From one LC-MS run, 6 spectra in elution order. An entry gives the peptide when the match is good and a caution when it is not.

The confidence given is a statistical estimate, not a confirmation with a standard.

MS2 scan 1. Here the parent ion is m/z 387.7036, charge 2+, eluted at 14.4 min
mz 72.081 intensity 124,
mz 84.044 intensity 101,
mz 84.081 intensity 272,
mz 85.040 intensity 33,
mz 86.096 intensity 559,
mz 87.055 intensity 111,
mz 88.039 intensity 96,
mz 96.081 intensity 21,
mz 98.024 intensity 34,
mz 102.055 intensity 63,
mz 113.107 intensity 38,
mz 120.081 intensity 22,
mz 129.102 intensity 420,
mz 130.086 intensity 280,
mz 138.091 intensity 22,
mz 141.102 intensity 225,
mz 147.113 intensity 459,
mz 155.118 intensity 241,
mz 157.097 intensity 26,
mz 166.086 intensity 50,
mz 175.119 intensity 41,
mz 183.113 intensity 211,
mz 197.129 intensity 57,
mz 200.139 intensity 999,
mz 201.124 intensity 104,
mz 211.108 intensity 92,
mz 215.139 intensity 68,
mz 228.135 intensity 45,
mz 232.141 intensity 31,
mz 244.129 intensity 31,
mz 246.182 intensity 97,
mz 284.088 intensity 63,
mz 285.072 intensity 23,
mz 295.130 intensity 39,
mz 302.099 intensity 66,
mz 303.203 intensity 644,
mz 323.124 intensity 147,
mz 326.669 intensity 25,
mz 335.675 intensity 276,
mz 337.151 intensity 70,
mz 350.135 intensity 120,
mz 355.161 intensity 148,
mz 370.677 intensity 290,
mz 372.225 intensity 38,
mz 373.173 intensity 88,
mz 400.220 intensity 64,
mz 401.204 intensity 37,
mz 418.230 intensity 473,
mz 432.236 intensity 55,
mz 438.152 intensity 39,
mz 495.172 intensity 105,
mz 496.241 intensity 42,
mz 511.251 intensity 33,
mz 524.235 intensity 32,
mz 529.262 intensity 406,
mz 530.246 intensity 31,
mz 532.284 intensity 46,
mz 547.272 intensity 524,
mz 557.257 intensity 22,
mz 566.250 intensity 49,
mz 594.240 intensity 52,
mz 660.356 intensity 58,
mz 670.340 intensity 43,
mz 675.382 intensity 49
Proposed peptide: NIEN[Deamidated]GVK, 99%
Calculated mass: 773.3919 Da
Intensity explained: 66%
Labelled peaks:
72.081 → V immonium
84.044 → E-H2O immonium
84.081 → K-NH3 immonium
86.096 → L/I immonium
87.055 → a1
102.055 → E immonium
129.102 → y1-H2O
130.086 → y1-NH3
147.113 → y1
157.097 → int GV
200.139 → a2
211.108 → b2-NH3
228.135 → b2
246.182 → y2
284.088 → int EN[Deamidated]G-H2O
302.099 → int EN[Deamidated]G
303.203 → y3
400.220 → y4-H2O
401.204 → y4-NH3
418.230 → y4
529.262 → y5-H2O
530.246 → y5-NH3
547.272 → y5
660.356 → y6

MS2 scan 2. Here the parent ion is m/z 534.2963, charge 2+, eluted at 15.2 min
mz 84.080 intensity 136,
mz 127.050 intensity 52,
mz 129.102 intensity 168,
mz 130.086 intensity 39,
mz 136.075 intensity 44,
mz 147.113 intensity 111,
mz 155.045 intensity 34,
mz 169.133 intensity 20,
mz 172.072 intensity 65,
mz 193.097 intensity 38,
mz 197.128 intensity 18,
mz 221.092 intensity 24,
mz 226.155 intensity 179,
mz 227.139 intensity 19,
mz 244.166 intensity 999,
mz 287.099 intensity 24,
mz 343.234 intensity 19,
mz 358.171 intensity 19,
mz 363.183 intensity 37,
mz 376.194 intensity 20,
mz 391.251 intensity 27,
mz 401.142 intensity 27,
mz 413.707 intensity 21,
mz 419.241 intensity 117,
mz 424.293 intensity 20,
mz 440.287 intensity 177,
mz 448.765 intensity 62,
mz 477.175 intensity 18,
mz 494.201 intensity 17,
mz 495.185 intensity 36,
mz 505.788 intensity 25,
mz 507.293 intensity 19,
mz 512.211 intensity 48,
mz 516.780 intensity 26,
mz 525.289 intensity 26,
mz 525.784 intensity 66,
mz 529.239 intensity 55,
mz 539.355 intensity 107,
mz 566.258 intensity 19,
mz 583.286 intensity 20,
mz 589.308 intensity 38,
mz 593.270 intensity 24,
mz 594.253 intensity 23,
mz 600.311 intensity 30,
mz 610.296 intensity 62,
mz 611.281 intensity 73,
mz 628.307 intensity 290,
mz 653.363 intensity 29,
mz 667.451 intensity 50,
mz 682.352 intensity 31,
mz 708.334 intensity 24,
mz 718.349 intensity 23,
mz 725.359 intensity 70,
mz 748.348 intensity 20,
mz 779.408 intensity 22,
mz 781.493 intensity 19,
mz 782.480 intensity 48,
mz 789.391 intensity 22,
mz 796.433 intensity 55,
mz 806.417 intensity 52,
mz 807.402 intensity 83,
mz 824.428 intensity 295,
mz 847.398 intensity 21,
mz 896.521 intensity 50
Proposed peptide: GNN[Deamidated]NKVPVPK, 98%
Calculated mass: 1066.5771 Da
Intensity explained: 83%
Labelled peaks:
84.080 → K-NH3 immonium
129.102 → y1-H2O
130.086 → y1-NH3
147.113 → y1
155.045 → b2-NH3
169.133 → int VP-CO
172.072 → b2
197.128 → int VP
226.155 → y2-H2O
227.139 → y2-NH3
244.166 → y2
287.099 → b3
343.234 → y3
358.171 → int N[Deamidated]NK
363.183 → b7^2+
391.251 → y7^2+
401.142 → b4
424.293 → int KVPV
440.287 → y4
448.765 → y8^2+
505.788 → y9^2+
512.211 → b5-NH3
525.289 → precursor-H2O^2+
525.784 → precursor-NH3^2+
529.239 → b5
539.355 → y5
600.311 → a6
610.296 → b6-H2O
611.281 → b6-NH3
628.307 → b6
667.451 → y6
708.334 → b7-NH3
725.359 → b7
781.493 → y7
796.433 → a8
806.417 → b8-H2O
807.402 → b8-NH3
824.428 → b8
896.521 → y8

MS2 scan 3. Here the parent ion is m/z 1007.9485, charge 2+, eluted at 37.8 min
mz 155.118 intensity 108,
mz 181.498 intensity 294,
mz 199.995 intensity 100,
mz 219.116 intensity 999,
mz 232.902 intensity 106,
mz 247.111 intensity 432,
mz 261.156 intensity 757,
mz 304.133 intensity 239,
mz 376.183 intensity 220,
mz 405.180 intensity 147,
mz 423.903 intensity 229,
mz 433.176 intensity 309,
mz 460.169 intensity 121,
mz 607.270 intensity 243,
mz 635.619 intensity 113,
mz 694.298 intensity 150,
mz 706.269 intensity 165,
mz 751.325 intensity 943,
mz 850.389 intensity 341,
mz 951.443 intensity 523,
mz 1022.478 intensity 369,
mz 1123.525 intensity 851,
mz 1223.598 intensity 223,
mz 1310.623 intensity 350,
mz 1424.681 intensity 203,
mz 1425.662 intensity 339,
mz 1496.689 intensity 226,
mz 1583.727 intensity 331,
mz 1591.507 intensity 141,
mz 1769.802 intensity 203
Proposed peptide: M[Oxidation]VGESADSVTATVGSGSSN[Deamidated]NK, 95%
Calculated mass: 2013.8797 Da
Intensity explained: 68%
Labelled peaks:
219.116 → a2
247.111 → b2
261.156 → y2
304.133 → b3
376.183 → y3
405.180 → a4
433.176 → b4
607.270 → y6
694.298 → y7
706.269 → b7
751.325 → y8
850.389 → y9
951.443 → y10
1022.478 → y11
1123.525 → y12

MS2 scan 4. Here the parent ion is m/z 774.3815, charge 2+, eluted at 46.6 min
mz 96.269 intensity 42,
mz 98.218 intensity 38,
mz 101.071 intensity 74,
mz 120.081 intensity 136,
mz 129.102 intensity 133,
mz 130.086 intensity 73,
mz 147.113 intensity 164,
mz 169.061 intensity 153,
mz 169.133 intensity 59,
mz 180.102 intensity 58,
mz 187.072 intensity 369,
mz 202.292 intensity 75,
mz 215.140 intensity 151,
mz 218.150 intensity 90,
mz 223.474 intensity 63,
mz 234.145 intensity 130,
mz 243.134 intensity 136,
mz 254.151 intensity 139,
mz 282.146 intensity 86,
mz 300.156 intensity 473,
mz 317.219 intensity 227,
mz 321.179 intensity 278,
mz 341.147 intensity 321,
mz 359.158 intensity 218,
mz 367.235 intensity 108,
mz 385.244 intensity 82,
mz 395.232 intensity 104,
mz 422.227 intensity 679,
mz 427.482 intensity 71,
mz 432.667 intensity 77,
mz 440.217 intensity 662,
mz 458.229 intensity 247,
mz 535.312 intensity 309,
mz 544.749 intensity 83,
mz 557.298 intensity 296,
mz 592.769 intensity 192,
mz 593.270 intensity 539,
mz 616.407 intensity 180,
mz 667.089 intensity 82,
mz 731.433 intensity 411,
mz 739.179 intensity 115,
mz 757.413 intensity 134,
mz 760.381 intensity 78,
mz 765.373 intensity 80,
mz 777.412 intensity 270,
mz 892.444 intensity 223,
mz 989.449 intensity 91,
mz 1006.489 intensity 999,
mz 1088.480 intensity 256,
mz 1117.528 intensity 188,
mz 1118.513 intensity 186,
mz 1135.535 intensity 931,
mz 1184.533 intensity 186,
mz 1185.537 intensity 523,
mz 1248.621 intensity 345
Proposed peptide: EGLLENN[Deamidated]NQITSSK, 95%
Calculated mass: 1546.7475 Da
Intensity explained: 54%
Labelled peaks:
101.071 → Q immonium
129.102 → y1-H2O
130.086 → y1-NH3
147.113 → y1
169.061 → b2-H2O
187.072 → b2
215.140 → int IT
234.145 → y2
243.134 → int LE
282.146 → b3-H2O
300.156 → b3
321.179 → y3
395.232 → b4-H2O
422.227 → y4
535.312 → y5
760.381 → y7-NH3
765.373 → precursor-H2O^2+
777.412 → y7
892.444 → y8
989.449 → y9-NH3
1006.489 → y9
1117.528 → y10-H2O
1118.513 → y10-NH3
1135.535 → y10
1248.621 → y11

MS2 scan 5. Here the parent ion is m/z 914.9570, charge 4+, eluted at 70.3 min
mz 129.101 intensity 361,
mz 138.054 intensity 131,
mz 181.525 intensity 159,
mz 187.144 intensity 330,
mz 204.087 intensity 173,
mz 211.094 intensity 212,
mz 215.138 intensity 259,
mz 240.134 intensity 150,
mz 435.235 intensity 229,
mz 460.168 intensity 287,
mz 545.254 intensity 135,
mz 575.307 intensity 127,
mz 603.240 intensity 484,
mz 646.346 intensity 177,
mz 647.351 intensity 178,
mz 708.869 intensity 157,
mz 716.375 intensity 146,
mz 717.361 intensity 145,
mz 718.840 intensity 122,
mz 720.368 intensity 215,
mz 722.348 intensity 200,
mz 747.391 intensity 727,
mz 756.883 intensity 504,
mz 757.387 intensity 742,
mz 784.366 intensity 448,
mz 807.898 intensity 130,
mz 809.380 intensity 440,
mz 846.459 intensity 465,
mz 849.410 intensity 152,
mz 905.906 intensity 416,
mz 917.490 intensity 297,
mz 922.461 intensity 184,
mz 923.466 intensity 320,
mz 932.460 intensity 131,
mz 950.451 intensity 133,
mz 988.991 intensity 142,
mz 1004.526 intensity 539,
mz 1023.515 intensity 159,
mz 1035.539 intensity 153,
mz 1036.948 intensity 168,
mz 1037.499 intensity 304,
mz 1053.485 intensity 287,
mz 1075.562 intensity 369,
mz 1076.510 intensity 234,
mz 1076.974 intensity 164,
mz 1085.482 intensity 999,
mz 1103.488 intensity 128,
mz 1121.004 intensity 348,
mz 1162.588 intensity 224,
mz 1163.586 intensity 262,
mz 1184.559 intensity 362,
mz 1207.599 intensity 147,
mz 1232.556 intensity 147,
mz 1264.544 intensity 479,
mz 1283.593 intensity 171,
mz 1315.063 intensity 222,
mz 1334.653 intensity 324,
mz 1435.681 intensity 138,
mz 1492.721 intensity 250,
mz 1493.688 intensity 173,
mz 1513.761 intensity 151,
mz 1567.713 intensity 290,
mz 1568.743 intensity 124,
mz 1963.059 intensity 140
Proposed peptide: VSAGTSDSPETAVEPPPQNISVGTN[Deamidated]GSASAVTAAEEVK picked at isotope +1, 85%; or VSAGTSDSPETAVEPPPQNISVGTNGSASAVTAAEEVK picked at isotope +2, 5%
The 1 Da shift has two readings: isotope or deamidation.
Calculated mass: 3654.7384 Da
Intensity explained: 36%
Labelled peaks for the leading candidate:
129.101 → y1-H2O
240.134 → b3-H2O
575.307 → y5
646.346 → y6
647.351 → int PPPQNI
747.391 → y7
846.459 → y8
917.490 → y9
1004.526 → y10
1075.562 → y11
1085.482 → b12-H2O
1103.488 → b12
1162.588 → y12
1163.586 → y12 isotope
1184.559 → b13-H2O
1334.653 → y14
1435.681 → y15
1492.721 → y16
1568.743 → y32-NH3^2+

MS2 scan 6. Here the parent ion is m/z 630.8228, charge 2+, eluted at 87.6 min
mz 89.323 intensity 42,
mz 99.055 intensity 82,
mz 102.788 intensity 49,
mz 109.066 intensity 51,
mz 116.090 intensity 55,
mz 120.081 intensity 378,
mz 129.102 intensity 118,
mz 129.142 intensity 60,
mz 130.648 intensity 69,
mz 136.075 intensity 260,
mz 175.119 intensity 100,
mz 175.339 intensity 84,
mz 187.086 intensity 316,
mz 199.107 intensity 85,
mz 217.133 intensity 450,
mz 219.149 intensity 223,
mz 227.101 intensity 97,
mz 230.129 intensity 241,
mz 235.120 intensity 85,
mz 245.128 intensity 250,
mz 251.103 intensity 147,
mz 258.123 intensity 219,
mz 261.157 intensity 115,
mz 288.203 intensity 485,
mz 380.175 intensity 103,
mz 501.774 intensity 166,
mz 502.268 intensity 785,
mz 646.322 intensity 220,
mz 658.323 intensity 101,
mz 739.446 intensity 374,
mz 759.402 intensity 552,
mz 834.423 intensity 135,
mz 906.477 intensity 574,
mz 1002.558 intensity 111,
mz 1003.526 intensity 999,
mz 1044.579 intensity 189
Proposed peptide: AWPFLQN[Deamidated]DLR, 65%; or AWPFLQ[Deamidated]NDLR, 30%
The site of the modification is ambiguous.
Labelled peaks for the leading candidate:
120.081 → F immonium
175.119 → y1
217.133 → int PF-CO
230.129 → a2
245.128 → int PF
258.123 → b2
288.203 → y2
502.268 → y8^2+
646.322 → y5
759.402 → y6
906.477 → y7
1003.526 → y8

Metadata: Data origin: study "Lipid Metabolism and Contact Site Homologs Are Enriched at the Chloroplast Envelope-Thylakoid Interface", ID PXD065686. Material from Lathyrus oleraceus was analysed. The study asks how lipids move from the chloroplast envelope to the thylakoid membrane, testing for direct membrane contacts. Pea chloroplast membranes were split into inner envelope and thylakoid fractions and then separated on continuous sucrose gradients. Serial gradient fractions were profiled by proteomics to find proteins enriched in an intermediate-density membrane population. The digest was prepared with trypsin. Spectrometer: Orbitrap Eclipse.